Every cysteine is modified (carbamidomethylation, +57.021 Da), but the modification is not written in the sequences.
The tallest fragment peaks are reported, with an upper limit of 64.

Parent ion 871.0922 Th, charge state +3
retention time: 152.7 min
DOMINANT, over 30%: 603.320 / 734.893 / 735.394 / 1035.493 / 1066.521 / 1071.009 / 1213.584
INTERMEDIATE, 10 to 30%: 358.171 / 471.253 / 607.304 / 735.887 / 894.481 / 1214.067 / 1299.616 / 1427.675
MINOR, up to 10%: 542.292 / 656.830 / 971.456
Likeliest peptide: GKGDIAGANADTLDVFGDYKSNLNR - 0.90
Modified residues: none
Precursor error: -4.8 ppm
Bonds covered: 10 of 24
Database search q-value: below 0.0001
Taxon: Pseudomonas putida
Residues whose order the peaks leave open: G1-D4, G7-A8, N9-L13, G17-D18, Y19-K20, S21-R25
Fragment annotation: 358.171 (b4), 471.253 (b5), 542.292 (b6), 603.320 (y5), 607.304 (y10^2), 656.830 (y11^2), 894.481 (y7), 971.456 (y17^2), 1035.493 (y19^2), 1066.521 (y9), 1071.009 (y20^2), 1213.584 (y10), 1299.616 (b14), 1427.675 (y12)

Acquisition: Organism of origin: Pseudomonas putida KT2440. Experimental condition: strain: PaW85 (KT2440 isogenic); material: whole cells; genotype: rluA deletion; medium: M9 glucose + casamino acids; time: mid-log phase. Cleavage enzyme: trypsin. Data acquired on LTQ Orbitrap XL.